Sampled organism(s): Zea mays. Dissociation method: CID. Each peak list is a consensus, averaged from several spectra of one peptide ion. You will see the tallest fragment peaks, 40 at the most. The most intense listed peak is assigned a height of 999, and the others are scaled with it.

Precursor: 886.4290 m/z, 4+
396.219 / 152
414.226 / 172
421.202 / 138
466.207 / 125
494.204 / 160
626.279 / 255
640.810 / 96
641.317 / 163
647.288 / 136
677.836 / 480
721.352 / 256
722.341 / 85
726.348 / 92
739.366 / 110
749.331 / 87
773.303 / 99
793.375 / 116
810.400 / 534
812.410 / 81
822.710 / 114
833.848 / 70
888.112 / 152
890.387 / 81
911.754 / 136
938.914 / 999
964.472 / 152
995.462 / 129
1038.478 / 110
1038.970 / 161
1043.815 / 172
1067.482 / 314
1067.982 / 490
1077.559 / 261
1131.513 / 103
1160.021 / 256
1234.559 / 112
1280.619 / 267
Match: ALTQPNNAPGLFGQGSLPLASGMHHGSMYGPGSYK
Estimated probability: 0.90
Modifications: none | Molecular formula: C156H236N44O47S2 | Calculated monoisotopic mass: 3541.6871 Da | Cleavages seen: 13 of 34
Fragment matches: b4-H2O = 396.219; b4 = 414.226; y18(3+) = 626.279; b7-H2O = 721.352; b7-NH3 = 722.341; b7 = 739.366; b8-NH3 = 793.375; b8 = 810.400; y24(3+) = 822.710; y16(2+) = 833.848; y17(2+) = 890.387; y27(3+) = 911.754; y18(2+) = 938.914; b10 = 964.472; y19(2+) = 995.462; y20(2+) = 1038.970; y31(3+) = 1043.815; y21(2+) = 1067.482; y21(2+) iso1 = 1067.982; b11 = 1077.559; y22(2+) = 1131.513; y23(2+) = 1160.021